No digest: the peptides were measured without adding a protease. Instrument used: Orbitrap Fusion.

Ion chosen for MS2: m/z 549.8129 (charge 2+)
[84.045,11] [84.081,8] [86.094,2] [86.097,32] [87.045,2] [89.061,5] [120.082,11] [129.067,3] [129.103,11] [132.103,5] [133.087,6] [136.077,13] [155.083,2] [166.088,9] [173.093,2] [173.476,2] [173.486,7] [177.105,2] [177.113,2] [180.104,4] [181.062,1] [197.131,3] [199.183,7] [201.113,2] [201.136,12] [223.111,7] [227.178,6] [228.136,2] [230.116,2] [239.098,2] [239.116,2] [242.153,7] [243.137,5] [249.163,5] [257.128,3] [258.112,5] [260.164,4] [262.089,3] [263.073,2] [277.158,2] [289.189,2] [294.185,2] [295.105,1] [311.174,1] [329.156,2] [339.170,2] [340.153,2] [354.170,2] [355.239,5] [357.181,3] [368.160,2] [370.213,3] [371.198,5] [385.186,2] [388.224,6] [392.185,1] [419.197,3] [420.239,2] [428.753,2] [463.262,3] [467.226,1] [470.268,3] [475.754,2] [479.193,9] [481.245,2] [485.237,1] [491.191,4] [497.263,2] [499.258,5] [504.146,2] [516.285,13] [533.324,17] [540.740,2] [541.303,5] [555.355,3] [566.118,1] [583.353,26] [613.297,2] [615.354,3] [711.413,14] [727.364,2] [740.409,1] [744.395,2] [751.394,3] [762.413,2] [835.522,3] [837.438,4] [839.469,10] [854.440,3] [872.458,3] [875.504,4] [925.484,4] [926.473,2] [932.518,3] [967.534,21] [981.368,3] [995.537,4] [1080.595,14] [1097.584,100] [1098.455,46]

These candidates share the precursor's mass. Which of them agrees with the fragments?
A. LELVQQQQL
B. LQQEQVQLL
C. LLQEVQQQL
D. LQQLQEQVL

LLQEVQQQL (C). b and y ions matched to peaks: 9 for A, 6 for B, 13 for C and 4 for D.

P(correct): 99%
Identified fragments:
* 132.103 = y1
* 260.164 = y2
* 388.224 = y3
* 516.285 = y4
* 615.354 = y5
* 744.395 = y6
* 872.458 = y7
* 227.178 = b2
* 355.239 = b3
* 583.353 = b5
* 711.413 = b6
* 839.469 = b7
* 967.534 = b8
* 242.153 = y2-H2O
* 243.137 = y2-NH3
* 370.213 = y3-H2O
* 371.198 = y3-NH3
* 499.258 = y4-NH3
* 854.440 = y7-H2O
* 199.183 = a2
* 555.355 = a5
* 541.303 = precursor-NH3++
* 339.170 = int QEV-H2O
* 357.181 = int QEV
* 385.186 = int QQQ
* 470.268 = int LQEV
* 84.045 = immonium E-H2O
* 86.097 = immonium L/I